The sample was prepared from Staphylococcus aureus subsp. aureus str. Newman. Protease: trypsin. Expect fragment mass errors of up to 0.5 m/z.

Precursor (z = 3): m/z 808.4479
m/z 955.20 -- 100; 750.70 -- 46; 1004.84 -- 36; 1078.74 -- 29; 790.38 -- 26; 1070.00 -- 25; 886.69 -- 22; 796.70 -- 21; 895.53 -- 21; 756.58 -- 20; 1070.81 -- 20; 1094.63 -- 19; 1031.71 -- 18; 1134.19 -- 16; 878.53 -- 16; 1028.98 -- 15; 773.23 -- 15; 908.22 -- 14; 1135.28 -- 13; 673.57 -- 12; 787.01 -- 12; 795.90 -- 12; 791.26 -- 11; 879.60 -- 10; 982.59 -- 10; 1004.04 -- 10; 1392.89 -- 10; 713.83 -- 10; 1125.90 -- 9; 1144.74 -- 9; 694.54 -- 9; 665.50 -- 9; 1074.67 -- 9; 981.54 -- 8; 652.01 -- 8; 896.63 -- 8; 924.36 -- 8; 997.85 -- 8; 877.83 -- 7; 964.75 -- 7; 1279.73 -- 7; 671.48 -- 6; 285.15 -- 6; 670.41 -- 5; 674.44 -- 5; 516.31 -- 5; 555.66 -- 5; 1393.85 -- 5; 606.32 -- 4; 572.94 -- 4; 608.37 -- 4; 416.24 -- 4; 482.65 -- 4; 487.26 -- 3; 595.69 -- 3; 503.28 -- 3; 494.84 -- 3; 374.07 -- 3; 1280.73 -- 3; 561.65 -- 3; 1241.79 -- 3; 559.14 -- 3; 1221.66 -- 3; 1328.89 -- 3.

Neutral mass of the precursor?
2422.322 Da, i.e. (m/z − 1.00728) × 3.

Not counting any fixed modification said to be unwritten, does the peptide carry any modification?
Yes, the peptide bears a heavy SILAC label on K14 and a heavy SILAC label on K22.

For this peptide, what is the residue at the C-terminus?
K, lysine.

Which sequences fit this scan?
GVQMVHESLINALK(+8)DNGLEVIK(+8), 99%

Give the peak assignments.
285.15,b3
416.24,b4
516.31,y9++
572.94,y10++
608.37,y11++
665.50,y12++
750.70,y20-H2O+++
878.53,y8-NH3
886.69,y16++
895.53,y8
896.63,y8 M+1
908.22,b17++
955.20,y17++
964.75,b18++
981.54,b9
1004.84,y18++
1028.98,b19++
1031.71,y9
1078.74,b20++
1094.63,b10
1134.19,y20++
1144.74,y10
1279.73,b12
1280.73,b12 M+1
1392.89,b13
1393.85,b13 M+1

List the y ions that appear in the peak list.
y8, y9, y10, y11, y12, y16, y17, y18 and y20.

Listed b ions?
b3, b4, b9, b10, b12, b13, b17, b18, b19 and b20.

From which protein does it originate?
Protein GrpE (grpE, A6QHC4), residues 136 to 157.

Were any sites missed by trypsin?
The peptide contains none.